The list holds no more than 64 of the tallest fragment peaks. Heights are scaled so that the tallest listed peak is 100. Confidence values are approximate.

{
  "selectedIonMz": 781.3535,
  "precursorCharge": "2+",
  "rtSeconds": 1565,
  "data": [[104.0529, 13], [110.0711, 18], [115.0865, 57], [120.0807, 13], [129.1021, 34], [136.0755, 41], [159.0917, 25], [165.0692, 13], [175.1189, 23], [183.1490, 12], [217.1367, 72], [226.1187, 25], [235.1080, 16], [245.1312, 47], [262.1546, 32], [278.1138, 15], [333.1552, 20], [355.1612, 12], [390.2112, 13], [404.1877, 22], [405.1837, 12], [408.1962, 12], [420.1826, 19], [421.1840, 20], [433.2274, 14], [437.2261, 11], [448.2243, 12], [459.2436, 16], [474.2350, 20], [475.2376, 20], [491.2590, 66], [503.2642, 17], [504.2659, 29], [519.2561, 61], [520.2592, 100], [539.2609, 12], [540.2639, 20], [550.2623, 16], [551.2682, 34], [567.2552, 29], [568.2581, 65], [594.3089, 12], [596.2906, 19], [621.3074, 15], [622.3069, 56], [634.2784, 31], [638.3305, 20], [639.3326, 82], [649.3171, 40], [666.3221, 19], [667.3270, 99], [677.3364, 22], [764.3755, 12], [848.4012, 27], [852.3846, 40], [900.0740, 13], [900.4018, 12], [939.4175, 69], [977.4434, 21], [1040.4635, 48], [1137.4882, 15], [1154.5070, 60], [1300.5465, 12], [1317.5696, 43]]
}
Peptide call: MLYNTSAFSEQDR (99%)
Chemical formula: C66H100N18O24S
Calculated mass: 1560.6879 Da
Bond coverage: 7 of 12
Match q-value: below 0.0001
Order taken from the database: M1-L2, A7-F8, S9-D12
Assignments: 175.1189 y1 | 634.2784 y5 | 852.3846 y7 | 939.4175 y8 | 1040.4635 y9 | 1154.5070 y10 | 1317.5696 y11 | 245.1312 b2 | 408.1962 b3 | 1137.4882 y10-NH3 | 1300.5465 y11-NH3 | 217.1367 a2 | 104.0529 Imm-M | 120.0807 Imm-F | 136.0755 Imm-Y

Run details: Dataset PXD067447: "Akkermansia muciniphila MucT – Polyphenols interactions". The origin of the sample is Akkermansia muciniphila ATCC BAA-835. The sample: strain: MucT (ATCC BAA-835); material: cells; medium: basal medium; treatment: vehicle control; time: 21 h. Proteins were cut into peptides with trypsin. Fragment spectra were generated by HCD and measured on Orbitrap Exploris 480.